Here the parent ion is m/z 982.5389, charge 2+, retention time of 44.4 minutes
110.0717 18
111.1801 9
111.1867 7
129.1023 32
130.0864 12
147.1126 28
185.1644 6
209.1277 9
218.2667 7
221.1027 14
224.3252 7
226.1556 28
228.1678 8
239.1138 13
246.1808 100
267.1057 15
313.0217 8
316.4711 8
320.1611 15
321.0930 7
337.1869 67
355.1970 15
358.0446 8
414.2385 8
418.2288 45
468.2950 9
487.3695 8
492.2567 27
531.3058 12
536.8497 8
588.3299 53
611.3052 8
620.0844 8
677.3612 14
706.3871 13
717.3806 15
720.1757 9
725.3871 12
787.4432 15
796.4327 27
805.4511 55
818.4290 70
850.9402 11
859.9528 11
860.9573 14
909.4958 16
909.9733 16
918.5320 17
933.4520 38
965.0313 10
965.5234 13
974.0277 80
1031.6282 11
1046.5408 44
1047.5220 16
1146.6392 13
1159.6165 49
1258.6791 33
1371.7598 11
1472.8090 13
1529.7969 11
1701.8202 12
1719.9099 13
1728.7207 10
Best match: KPEHTLVLLDTEGLGDVK
Confidence: secure, 99%
Alternatives: -
PTMs: none; Chemical formula: C87H146N22O29; Monoisotopic mass: 1963.0626 Da; Matched intensity: 81%; Protein match: Guanylate-binding protein 3 (GBP3, Q9H0R5); Taxon: Homo sapiens
Fragment annotation:
- 147.1126: y1
- 246.1808: y2
- 418.2288: y4
- 531.3058: y5
- 588.3299: y6
- 717.3806: y7
- 818.4290: y8
- 933.4520: y9
- 1046.5408: y10
- 1159.6165: y11
- 1258.6791: y12
- 1371.7598: y13
- 1472.8090: y14
- 226.1556: b2
- 355.1970: b3
- 492.2567: b4
- 706.3871: b6
- 805.4511: b7
- 918.5320: b8
- 1031.6282: b9
- 1146.6392: b10
- 859.9528: b16++
- 909.4958: b17++
- 129.1023: y1-H2O
- 130.0864: y1-NH3
- 796.4327: y15-H2O++
- 860.9573: y16-H2O++
- 909.9733: y17-NH3++
- 209.1277: b2-NH3
- 337.1869: b3-H2O
- 787.4432: b7-H2O
- 1529.7969: b14-NH3
- 850.9402: b16-H2O++
- 974.0277: parent-NH3++
- 221.1027: int. HT-H2O
- 239.1138: int. HT
- 677.3612: int. PEHTLV
- 110.0717: Imm-H

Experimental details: The biological source of the sample is Homo sapiens. Proteolysis was carried out with trypsin. The technique used to fragment the peptides was HCD.